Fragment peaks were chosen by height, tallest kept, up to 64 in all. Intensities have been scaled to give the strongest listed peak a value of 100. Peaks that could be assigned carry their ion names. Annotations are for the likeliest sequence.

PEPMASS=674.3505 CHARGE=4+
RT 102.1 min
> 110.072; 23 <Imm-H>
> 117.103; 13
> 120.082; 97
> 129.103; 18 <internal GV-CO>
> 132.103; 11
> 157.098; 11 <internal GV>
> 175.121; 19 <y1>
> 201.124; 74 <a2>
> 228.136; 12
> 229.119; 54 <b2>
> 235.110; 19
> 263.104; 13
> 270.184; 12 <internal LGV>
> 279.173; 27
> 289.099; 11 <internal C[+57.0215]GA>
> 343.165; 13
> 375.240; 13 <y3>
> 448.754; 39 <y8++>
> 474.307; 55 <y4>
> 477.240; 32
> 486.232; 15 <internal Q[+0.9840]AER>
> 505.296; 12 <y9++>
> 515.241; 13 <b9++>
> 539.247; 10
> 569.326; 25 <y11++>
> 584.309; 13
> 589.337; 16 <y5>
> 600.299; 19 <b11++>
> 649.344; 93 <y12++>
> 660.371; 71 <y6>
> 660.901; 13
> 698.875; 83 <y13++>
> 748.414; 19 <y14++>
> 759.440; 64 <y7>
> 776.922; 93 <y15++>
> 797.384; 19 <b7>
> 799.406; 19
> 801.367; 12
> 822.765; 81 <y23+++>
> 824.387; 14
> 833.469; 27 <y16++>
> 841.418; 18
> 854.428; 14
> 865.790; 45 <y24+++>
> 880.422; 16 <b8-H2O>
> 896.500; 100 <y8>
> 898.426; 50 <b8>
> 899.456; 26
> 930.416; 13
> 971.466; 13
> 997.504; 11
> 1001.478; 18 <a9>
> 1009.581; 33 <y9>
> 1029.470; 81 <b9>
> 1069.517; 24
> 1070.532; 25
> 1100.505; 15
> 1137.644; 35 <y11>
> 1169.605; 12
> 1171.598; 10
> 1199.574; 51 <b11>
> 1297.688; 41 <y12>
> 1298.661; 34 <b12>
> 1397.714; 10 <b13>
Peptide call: VQ[+0.9840]AERPDTMLGVVC[+57.0215]GALHVADVSLR
How sure: 0.98
Not ruled out: none
PTMs: deamidation on Q2 and carbamidomethylation on C14 | Theoretical neutral mass: 2693.3629 Da | Mass error: +3.7 ppm | Matched intensity: 75% | Cleavages seen: 18 of 24 | Protein's organism: Homo sapiens | Neutral mass: 2693.373 Da | Stretches of unproven order: A3-D7, G15-A16, S23-L24

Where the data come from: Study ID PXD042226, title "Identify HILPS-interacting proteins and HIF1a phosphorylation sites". Source organism: Homo sapiens. Sample conditions: material: RNA pull-down eluate; treatment: bait: biotinylated antisense HILPS RNA (control). The digestion used trypsin. Precursors were fragmented using HCD; instrument: Q Exactive.